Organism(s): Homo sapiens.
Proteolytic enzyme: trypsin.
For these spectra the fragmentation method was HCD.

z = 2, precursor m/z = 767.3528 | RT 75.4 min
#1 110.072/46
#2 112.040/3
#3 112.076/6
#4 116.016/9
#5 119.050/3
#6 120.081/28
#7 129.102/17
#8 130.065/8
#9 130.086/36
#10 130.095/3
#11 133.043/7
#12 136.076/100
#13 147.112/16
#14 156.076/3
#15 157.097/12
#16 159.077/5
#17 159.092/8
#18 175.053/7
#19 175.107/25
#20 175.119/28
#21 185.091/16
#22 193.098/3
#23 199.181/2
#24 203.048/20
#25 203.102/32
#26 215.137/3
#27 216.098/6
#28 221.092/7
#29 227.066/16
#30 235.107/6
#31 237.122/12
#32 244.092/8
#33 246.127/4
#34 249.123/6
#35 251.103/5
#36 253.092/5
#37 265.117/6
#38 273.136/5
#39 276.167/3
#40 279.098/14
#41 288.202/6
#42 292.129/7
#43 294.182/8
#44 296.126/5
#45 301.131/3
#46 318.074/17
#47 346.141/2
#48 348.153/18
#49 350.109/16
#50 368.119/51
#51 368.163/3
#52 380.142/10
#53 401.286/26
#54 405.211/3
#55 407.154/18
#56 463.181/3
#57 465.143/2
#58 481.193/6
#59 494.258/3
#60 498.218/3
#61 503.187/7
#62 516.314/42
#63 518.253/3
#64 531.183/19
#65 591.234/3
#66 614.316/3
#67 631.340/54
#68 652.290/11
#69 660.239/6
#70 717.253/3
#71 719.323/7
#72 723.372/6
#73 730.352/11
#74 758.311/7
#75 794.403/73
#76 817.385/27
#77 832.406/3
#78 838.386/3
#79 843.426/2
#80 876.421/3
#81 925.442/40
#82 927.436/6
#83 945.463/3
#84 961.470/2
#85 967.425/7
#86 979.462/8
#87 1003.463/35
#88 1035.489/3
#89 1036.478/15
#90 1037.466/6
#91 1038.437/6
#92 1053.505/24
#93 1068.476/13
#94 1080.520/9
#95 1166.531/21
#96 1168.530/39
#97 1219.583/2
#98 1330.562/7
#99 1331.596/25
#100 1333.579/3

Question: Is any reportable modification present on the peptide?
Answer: Yes, the peptide is modified: deamidation on N8.

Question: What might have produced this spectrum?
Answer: TTYDQMYN[Deamidated]DLLR 0.99

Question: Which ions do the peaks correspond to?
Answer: 136.08 imm. Y, 175.11 a2, 175.12 y1, 185.09 b2-H2O, 203.10 b2, 216.10 int(DQ-CO), 237.12 int(TY-CO), 244.09 int(DQ), 251.10 int(YD-CO), 265.12 int(TY), 279.10 int(YD), 288.20 y2, 348.15 b3-H2O, 380.14 int(TYD), 401.29 y3, 407.15 int(YDQ), 463.18 b4-H2O, 481.19 b4, 516.31 y4, 518.25 y8-H2O(2+), 614.32 y5-NH3, 631.34 y5, 794.40 y6, 925.44 y7, 1035.49 y8-H2O, 1036.48 y8-NH3, 1053.51 y8, 1168.53 y9, 1331.60 y10

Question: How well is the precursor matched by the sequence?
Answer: Taking 767.3481 as the calculated m/z, the error equals +6.1 ppm.